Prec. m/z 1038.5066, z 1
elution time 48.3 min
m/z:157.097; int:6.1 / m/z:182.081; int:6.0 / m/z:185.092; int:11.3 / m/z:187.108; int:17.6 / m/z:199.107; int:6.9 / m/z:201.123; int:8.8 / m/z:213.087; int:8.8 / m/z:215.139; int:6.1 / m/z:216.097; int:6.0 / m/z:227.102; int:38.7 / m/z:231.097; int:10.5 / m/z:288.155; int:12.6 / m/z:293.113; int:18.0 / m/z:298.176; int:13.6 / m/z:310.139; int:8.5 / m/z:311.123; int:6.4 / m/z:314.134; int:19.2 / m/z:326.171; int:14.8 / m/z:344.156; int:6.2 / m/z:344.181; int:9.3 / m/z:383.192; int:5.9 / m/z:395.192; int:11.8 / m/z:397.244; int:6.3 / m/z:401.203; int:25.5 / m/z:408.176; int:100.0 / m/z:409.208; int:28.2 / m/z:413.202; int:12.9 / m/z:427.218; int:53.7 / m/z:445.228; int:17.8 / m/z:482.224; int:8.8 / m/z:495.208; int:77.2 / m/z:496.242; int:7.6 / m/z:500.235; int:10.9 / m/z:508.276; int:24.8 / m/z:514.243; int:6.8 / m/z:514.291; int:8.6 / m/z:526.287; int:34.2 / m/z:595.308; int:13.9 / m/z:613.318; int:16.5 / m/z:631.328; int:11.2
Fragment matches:
SP-CO internal 157.097
y_1 182.081
SP internal 185.092
VS internal 187.108
PE-CO internal 199.107
TV internal 201.123
TI internal 215.139
PE internal 227.102
b_2 231.097
TVS internal 288.155
y_2-H2O 293.113
y_2 311.123
SPE internal 314.134
b_3 344.181
y_3 408.176
VSPE internal 413.202
b_4-H2O 427.218
b_4 445.228
y_4 495.208
b_5-H2O 526.287
b_6-H2O 613.318
b_6 631.328
Hits:
  ETITVSPEY (very likely, 90%)
Chemical formula: C46H71N9O18
Calculated monoisotopic mass: 1037.4917 Da
Mass error: +7.3 ppm
Bonds covered: 7 of 8
From protein: Heat shock 70 kDa protein 13 (HSPA13, P48723)
Residues the ladder does not order: E1-T2

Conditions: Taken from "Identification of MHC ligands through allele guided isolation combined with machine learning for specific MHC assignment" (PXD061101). organism=Homo sapiens. Sample conditions: strain: LP-1; material: cell line MHC class I immunopeptides; extract: 50% acetonitrile C18 elution. Enzyme: none (no digestion step). MS/MS on Q Exactive, fragmentation by HCD.